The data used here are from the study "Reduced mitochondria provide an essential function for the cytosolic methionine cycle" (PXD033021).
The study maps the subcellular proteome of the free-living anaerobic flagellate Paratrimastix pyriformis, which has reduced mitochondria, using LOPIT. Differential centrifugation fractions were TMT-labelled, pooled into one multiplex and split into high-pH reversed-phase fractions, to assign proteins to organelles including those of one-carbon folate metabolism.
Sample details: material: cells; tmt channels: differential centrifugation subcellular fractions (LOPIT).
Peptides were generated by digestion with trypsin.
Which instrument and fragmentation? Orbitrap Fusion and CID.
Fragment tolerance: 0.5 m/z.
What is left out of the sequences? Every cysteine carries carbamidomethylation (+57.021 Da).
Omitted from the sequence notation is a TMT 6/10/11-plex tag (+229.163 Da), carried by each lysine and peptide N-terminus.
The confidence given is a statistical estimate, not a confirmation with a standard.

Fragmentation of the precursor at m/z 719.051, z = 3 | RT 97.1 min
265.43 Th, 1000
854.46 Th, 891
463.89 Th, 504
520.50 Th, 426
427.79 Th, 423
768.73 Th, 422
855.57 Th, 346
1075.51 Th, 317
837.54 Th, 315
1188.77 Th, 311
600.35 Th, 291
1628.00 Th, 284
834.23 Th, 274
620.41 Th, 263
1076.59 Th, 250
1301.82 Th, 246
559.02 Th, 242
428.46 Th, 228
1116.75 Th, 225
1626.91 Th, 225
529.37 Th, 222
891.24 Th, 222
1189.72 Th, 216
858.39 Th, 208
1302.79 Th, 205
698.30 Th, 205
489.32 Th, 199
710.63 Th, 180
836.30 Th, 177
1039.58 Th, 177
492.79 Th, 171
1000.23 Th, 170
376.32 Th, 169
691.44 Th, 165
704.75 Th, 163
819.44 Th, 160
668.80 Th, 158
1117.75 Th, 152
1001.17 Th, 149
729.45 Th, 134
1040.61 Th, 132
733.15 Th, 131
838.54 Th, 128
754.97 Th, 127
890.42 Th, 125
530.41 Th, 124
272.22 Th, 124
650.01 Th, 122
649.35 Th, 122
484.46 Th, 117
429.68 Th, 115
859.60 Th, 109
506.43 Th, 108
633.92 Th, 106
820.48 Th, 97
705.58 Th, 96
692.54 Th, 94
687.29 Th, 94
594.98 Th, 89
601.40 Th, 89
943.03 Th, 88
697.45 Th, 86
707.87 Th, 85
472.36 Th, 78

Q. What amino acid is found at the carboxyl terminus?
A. Arginine [R].

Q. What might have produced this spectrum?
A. ELQEECGLIPIDTRPR, probability 0.99

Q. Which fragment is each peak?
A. 265.43 y4 2+, 272.22 y2, 427.79 y7 2+, 428.46 y3, 472.36 b2, 484.46 y8 2+, 529.37 y4, 594.98 b8 2+, 600.35 b3, 601.40 b3 isotope, 649.35 y11 2+, 729.45 b4, 837.54 y7-NH3, 838.54 y7-NH3 isotope, 854.46 y7, 855.57 y7 isotope, 858.39 b5, 1075.51 b7, 1076.59 b7 isotope, 1188.77 b8, 1189.72 b8 isotope, 1301.82 b9, 1302.79 b9 isotope, 1626.91 b12